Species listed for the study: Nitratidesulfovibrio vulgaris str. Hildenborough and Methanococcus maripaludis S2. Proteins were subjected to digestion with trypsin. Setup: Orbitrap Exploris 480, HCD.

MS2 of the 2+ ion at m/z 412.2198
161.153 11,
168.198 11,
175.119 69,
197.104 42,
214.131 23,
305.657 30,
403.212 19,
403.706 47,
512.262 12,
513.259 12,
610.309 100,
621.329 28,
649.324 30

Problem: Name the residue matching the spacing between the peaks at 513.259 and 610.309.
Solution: Here the gap is 97.050, a match for proline (P) with its residue mass of 97.053.

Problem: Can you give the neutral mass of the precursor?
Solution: By the relation M = (m/z − 1.00728) × 2, M is 822.425 Da.

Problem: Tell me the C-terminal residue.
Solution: Arginine, written R.

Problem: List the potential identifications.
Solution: GRPSNHR
ID confidence: 98%

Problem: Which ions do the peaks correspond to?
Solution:
| m/z | ion |
|---|---|
| 175.119 | y1 |
| 513.259 | y4 |
| 610.309 | y5 |
| 305.657 | y5 2+ |
| 214.131 | b2 |
| 512.262 | b5 |
| 649.324 | b6 |
| 197.104 | b2-NH3 |
| 621.329 | a6 |
| 403.212 | prec-H2O 2+ |
| 403.706 | prec-NH3 2+ |